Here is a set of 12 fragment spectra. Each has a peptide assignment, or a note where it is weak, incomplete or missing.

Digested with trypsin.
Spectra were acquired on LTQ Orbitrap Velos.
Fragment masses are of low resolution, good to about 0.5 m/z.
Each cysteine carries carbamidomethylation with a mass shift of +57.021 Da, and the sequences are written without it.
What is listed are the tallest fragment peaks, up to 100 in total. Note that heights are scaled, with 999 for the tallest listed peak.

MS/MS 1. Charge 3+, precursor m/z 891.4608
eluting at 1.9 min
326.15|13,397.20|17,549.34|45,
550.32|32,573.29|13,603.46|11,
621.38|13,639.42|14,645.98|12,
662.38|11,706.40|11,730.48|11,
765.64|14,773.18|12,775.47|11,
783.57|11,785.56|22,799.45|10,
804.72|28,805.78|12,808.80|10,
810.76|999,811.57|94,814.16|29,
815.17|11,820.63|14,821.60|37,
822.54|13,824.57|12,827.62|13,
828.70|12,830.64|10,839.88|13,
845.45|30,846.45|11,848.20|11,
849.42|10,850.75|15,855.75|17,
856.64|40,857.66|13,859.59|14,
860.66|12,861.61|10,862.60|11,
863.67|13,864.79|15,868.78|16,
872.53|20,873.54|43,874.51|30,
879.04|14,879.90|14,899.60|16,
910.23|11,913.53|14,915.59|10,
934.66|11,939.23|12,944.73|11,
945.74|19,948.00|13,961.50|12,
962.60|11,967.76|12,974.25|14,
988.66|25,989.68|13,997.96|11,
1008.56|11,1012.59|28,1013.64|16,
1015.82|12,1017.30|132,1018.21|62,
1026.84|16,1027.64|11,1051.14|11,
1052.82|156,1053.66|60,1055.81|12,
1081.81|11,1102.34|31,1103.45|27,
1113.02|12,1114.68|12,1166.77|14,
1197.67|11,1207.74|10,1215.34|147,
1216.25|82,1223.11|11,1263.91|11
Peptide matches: unidentified

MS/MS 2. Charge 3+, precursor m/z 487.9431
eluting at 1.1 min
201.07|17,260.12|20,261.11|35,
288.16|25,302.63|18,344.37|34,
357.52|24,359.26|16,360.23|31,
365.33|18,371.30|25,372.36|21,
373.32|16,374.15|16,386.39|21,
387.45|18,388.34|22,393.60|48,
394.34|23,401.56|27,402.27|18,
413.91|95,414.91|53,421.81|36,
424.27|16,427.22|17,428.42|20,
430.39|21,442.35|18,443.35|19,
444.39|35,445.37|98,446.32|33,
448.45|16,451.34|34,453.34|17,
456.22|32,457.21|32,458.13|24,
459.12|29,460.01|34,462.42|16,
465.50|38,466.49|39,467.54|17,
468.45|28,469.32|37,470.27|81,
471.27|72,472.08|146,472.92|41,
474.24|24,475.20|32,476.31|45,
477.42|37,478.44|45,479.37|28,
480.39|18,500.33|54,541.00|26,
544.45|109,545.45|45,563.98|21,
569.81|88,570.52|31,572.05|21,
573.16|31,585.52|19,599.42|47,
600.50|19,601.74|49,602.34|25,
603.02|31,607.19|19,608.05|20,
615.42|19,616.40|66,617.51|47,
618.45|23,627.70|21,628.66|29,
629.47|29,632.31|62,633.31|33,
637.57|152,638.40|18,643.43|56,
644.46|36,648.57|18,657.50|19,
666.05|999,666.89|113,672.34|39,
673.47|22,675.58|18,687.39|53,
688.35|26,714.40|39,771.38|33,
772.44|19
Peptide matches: {"MGANFLKVVNQIK": "medium"}
Peaks accounted for: y3 388.34; y11++ 637.57; y12++ 666.05

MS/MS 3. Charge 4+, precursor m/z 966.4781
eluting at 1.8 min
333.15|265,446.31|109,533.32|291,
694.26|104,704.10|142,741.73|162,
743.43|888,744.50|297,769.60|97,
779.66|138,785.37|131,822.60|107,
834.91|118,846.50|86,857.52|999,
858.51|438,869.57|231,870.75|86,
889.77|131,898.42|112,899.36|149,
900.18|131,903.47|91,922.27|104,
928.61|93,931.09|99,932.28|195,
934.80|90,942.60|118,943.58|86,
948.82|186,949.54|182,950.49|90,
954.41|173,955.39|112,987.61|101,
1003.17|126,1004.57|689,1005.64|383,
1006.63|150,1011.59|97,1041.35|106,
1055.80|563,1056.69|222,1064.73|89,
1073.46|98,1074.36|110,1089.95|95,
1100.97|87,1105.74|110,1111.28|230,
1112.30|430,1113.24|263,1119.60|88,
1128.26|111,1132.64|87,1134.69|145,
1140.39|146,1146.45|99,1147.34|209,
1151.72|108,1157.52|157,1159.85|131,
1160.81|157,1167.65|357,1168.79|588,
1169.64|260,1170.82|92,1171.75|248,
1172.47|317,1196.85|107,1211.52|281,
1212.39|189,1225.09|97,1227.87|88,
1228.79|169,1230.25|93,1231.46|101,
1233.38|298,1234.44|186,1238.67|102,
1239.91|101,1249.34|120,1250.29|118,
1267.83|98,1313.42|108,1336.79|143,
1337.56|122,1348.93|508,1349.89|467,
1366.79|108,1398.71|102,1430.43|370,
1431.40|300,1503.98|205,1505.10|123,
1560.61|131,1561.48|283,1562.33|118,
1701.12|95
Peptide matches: {"ALGIAGIFGGEHSGVNGETQNVLLECAYFNPLSITGR picked at isotope +1": "fairly high"}
Mods: only the fixed ones | Elemental formula: C170H265N47O54S | Share of listed intensity explained: 22%
Peaks accounted for: y3 333.15; y4 446.31; y5 533.32; y7 or b8 743.43; b17++ 769.60; y8 or b10 857.52; b20++ 948.82; y9 1004.57; y10 1167.65; y11 1238.67; b15 1366.79; y12 1398.71; y29++ or b30++ 1560.61

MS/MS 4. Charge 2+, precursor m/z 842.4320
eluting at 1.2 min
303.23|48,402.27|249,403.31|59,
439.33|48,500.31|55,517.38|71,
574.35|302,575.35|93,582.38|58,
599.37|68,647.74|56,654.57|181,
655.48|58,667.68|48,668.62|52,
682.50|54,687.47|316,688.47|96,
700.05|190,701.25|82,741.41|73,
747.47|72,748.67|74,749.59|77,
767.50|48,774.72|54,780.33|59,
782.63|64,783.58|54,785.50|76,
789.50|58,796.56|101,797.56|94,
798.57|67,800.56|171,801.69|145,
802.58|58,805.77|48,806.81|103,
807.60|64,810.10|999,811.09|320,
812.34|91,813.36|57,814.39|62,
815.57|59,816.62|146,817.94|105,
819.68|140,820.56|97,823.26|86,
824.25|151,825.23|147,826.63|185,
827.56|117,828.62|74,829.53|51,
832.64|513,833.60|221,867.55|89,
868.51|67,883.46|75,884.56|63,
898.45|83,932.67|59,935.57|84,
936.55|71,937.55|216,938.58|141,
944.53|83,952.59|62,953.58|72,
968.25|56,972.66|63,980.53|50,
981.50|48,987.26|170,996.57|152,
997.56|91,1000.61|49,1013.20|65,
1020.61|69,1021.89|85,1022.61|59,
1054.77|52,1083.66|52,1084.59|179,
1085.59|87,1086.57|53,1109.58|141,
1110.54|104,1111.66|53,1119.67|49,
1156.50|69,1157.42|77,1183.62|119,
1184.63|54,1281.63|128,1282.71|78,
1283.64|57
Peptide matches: no confident match

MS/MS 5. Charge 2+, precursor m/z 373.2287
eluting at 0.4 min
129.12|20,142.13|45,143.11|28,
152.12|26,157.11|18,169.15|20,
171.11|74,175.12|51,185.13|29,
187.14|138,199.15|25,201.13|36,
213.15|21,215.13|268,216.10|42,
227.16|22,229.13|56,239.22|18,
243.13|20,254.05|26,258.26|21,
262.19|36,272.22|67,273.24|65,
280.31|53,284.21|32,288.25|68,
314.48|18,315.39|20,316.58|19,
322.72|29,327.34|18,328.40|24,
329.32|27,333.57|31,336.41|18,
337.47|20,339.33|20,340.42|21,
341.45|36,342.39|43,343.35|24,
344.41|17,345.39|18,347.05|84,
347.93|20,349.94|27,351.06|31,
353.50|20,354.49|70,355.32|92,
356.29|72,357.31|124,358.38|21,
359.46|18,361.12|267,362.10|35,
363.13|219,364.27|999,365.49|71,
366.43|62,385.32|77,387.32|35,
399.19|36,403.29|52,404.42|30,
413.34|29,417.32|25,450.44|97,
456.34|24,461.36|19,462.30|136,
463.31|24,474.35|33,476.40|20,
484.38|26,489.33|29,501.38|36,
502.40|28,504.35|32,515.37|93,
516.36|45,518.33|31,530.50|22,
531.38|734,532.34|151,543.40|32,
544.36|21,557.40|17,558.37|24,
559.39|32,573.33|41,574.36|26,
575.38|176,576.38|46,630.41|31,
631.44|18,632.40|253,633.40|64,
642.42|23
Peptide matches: {"LTGIVSR": "fairly high"}
Mods: none | Elemental formula: C32H60N10O10 | Share of listed intensity explained: 50%
Peaks accounted for: y1 175.12; a2 187.14; b2 215.13; y2 262.19; b3 272.22; a4 357.31; y3 361.12; y3 isotope 362.10; prec-H2O++ 364.27; b4 385.32; y4 474.35; b5 484.38; y5 531.38; y5 isotope 532.34; y6 632.40; y6 isotope 633.40

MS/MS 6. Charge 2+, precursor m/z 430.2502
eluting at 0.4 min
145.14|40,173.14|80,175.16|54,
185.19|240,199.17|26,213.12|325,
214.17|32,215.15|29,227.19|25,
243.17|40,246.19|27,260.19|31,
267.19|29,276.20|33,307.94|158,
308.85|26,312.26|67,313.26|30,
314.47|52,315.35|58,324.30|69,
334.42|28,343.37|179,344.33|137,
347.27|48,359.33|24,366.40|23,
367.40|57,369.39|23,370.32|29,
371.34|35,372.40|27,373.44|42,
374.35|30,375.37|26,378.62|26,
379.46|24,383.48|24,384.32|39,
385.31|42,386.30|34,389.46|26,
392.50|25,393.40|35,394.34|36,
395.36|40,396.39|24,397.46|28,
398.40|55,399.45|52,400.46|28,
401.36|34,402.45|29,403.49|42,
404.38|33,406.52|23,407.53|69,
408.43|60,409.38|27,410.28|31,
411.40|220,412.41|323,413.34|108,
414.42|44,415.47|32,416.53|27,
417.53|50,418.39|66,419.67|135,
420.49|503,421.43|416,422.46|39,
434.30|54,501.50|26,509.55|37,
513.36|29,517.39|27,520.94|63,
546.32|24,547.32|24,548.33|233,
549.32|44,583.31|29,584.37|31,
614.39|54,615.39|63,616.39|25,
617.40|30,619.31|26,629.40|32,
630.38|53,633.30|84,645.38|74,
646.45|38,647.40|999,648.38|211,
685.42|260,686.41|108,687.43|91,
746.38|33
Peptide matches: {"LVVNSATR": "fairly high"}
Mods: none | Elemental formula: C36H66N12O12 | Share of listed intensity explained: 36%
Peaks accounted for: y1 175.16; a2 185.19; b2 213.12; y2 276.20; b3 312.26; y3 347.27; y4 434.30; b5 513.36; y5 548.33; y5 isotope 549.32; b6 584.37; y6-H2O 629.40; y6-NH3 630.38; y6 647.40; y6 isotope 648.38; b7 685.42; b7 isotope 686.41

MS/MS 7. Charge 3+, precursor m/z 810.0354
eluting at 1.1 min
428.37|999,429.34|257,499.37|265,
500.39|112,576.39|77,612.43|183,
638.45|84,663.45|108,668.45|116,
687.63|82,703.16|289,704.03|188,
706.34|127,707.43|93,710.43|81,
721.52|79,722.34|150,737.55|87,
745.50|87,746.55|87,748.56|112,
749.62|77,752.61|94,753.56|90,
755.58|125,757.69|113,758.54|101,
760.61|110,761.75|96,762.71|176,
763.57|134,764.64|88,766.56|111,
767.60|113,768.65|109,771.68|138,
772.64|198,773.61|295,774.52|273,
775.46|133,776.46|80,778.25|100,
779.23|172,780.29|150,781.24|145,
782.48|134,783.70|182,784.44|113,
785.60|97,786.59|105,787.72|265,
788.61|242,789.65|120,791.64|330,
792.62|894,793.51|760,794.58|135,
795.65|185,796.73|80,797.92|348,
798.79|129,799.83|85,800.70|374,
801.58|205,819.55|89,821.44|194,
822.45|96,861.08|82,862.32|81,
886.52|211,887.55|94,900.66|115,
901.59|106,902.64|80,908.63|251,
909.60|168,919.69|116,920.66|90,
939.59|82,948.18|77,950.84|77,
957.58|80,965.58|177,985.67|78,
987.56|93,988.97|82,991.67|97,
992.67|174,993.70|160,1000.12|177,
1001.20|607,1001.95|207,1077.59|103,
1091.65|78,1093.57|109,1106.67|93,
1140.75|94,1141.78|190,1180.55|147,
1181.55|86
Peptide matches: no reliable match

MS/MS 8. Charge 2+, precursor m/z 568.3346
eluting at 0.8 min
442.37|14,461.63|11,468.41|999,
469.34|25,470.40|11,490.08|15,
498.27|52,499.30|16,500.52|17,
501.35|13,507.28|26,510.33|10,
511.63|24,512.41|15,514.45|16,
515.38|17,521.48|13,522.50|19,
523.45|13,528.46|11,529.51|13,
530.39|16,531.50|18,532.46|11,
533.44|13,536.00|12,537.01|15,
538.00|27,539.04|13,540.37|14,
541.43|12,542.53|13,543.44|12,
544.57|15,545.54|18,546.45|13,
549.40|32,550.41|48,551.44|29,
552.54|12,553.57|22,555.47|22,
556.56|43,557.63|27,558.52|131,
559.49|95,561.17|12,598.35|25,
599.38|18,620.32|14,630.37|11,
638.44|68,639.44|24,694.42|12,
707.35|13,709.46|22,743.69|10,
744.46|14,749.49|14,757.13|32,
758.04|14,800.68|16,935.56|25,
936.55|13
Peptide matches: {"ISPEAPVPVVK": "medium"}
Peaks accounted for: y9++ 468.41; b5 498.27; b5 isotope 499.30; y6 638.44; y6 isotope 639.44; y7 709.46; y9 935.56; y9 isotope 936.55

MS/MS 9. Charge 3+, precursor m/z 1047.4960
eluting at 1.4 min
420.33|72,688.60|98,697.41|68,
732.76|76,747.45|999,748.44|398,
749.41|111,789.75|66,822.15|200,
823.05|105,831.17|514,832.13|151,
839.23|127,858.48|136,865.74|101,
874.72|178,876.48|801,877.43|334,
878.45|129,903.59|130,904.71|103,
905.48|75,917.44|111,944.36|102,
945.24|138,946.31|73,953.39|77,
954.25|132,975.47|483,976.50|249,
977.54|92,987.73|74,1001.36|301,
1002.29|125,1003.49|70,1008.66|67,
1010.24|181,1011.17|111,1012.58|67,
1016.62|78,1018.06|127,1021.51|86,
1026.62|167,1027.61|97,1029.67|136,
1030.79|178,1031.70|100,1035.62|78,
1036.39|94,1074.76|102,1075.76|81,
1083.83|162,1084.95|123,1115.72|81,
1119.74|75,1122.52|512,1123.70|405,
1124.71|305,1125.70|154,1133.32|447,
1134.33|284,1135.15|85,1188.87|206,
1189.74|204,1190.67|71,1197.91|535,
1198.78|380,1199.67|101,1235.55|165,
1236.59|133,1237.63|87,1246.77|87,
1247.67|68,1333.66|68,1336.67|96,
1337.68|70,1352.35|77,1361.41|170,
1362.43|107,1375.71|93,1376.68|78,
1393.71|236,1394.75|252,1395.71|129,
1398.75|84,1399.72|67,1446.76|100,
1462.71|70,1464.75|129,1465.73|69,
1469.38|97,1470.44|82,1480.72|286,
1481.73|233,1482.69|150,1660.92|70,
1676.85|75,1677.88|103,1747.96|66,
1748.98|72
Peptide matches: {"LIDYGFHAPTMSFPVAGTLM[+15.9949]VEPTESEGK": "high"}
Mods: oxidation on M20 | Elemental formula: C141H214N32O45S2 | Share of listed intensity explained: 58%
Peaks accounted for: y4 420.33; y13++ 697.41; y14++ 732.76; y7 747.45; y7 isotope 748.44; y16++ 831.17; b15++ 839.23; b16++ 874.72; y8 876.48; y8 isotope 877.43; b8 917.44; b18++ 953.39; y9 975.47; y9 isotope 976.50; b19++ or y28+++ 1010.24; b20-H2O++ 1074.76; b20++ 1083.83; b10 1115.72; y10 1122.52; y10 isotope 1123.70; b21++ 1133.32; b22++ 1197.91; y11 1235.55; y11 isotope 1236.59; b12 1333.66; y12 1336.67; y12 isotope 1337.68; b25-H2O++ 1352.35; b25++ 1361.41; y13-H2O 1375.71; y13 1393.71; y13 isotope 1394.75; y14-H2O 1446.76; b13-H2O 1462.71; y14 1464.75; y14 isotope 1465.73; b27++ 1469.38; b13 1480.72; b13 isotope 1481.73; y16 1660.92; b15 1676.85; b16 1747.96; b16 isotope 1748.98

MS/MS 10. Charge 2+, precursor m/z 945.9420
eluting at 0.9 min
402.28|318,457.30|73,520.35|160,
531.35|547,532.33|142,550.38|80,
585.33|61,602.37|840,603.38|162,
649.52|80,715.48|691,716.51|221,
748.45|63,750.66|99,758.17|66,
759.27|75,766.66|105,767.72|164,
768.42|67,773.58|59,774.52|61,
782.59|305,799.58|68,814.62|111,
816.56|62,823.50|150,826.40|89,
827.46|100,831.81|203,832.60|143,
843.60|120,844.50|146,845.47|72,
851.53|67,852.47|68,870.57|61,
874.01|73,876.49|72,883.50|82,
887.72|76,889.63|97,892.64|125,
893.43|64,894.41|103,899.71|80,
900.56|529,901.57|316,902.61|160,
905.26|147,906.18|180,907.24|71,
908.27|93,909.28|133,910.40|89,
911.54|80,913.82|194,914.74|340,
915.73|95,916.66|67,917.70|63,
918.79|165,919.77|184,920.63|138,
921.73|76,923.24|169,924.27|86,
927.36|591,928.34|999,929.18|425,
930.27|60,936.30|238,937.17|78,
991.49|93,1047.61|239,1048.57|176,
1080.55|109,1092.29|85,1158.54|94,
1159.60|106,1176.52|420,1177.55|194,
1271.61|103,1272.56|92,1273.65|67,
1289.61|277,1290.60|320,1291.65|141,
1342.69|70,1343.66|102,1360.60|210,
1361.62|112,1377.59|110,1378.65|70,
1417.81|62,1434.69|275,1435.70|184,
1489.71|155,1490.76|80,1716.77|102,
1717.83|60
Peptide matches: {"IDVEGSNEM[+15.9949]GQLAENLR": "high"}
Mods: oxidation on M9 | Elemental formula: C76H127N23O31S | Share of listed intensity explained: 52%
Peaks accounted for: y3 402.28; b4 457.30; y4 531.35; y4 isotope 532.33; y5-NH3 585.33; y5 602.37; y5 isotope 603.38; y6 715.48; y6 isotope 716.51; y14-H2O++ 773.58; y14++ 782.59; b8-H2O 826.40; b8-NH3 827.46; y7 843.60; b8 844.50; b8 isotope 845.47; y8-NH3 883.50; y16++ 889.63; y8 900.56; y8 isotope 901.57; b9 991.49; y9 1047.61; y9 isotope 1048.57; b11-H2O 1158.54; y10-NH3 or b11-NH3 1159.60; y10 or b11 1176.52; b12-H2O 1271.61; b12 1289.61; y11 1290.60; y11 isotope 1291.65; b13-H2O 1342.69; b13-NH3 1343.66; b13 1360.60; b13 isotope 1361.62; y12 1377.59; y12 isotope 1378.65; y13-NH3 1417.81; y13 1434.69; y13 isotope 1435.70; b14 1489.71; b14 isotope 1490.76; b16 1716.77; b16 isotope 1717.83

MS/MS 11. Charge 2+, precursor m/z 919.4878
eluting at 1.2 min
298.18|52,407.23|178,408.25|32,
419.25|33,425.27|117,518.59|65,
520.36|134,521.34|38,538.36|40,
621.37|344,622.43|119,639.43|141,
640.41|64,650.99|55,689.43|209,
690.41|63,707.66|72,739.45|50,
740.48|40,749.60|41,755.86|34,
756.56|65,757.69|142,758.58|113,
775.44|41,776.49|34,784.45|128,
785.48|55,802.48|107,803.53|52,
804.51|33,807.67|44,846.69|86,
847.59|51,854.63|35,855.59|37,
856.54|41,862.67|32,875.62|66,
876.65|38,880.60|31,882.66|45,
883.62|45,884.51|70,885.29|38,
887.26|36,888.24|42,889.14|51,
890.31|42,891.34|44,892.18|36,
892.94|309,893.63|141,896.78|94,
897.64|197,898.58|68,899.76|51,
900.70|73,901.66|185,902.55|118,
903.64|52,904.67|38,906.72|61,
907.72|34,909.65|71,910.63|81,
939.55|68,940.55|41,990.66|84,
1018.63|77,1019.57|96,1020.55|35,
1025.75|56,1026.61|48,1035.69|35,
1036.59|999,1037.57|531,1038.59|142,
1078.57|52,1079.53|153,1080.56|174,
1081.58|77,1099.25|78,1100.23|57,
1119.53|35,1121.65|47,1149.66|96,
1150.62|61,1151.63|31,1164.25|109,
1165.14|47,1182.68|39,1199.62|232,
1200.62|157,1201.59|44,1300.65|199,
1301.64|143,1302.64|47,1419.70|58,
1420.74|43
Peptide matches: {"[-17.0265]-QIVTLTYPHIGNVGTNK": "high"}
Mods: cyclisation to pyroglutamate on the N-terminus | Elemental formula: C83H132N22O25 | Share of listed intensity explained: 48%
Peaks accounted for: b4-H2O 407.23; y4 419.25; b4 425.27; b5-H2O 520.36; b5 538.36; b6-H2O 621.37; b6 639.43; b6 isotope 640.41; y7 689.43; y7 isotope 690.41; b7-H2O or y8-H2O 784.45; b7 or y8 802.48; b16++ 846.69; prec-H2O++ 910.63; y9 939.55; y9 isotope 940.55; b9-NH3 or y10-NH3 1019.57; y10 1036.59; y10 isotope 1037.57; a10 1121.65; b10 1149.66; b10 isotope 1150.62; y11-NH3 1182.68; y11 1199.62; y11 isotope 1200.62; y12 1300.65; y12 isotope 1301.64; b13 1419.70; b13 isotope 1420.74

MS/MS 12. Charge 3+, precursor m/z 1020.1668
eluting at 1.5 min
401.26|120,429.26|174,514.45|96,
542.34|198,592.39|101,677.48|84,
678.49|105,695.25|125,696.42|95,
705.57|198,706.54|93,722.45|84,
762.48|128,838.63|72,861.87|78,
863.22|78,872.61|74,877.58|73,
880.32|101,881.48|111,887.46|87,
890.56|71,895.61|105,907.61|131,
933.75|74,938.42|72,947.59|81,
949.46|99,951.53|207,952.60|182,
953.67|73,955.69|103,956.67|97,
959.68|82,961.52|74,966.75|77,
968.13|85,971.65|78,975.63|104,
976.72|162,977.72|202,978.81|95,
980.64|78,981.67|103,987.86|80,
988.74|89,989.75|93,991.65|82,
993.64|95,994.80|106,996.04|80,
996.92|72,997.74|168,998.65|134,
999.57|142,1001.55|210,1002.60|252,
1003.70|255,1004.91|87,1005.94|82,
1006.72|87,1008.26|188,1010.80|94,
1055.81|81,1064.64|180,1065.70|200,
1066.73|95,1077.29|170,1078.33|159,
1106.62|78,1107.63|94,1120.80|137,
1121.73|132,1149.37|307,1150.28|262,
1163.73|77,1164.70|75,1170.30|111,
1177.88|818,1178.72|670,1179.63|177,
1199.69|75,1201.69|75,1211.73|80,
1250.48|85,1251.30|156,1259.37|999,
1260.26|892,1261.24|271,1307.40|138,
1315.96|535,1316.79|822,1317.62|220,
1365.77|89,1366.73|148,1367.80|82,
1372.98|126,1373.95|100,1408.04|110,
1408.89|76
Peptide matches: {"FPAIIYGGSEAPIAIELDHDQVMNMQAK": "fairly high"}
Mods: none | Elemental formula: C136H212N34O42S2 | Share of listed intensity explained: 33%
Peaks accounted for: b4 429.26; b5 542.34; b6 705.57; b6 isotope 706.54; y6 722.45; b7 762.48; y24+++ 877.58; y8 949.46; b20++ 1055.81; y9 1064.64; y19++ 1077.29; b11 1106.62; y20++ 1120.80; y21++ 1149.37; y22++ 1177.88; y10 1201.69; y23++ 1259.37; y24++ 1315.96; y11 or b13 1316.79; y26++ 1408.04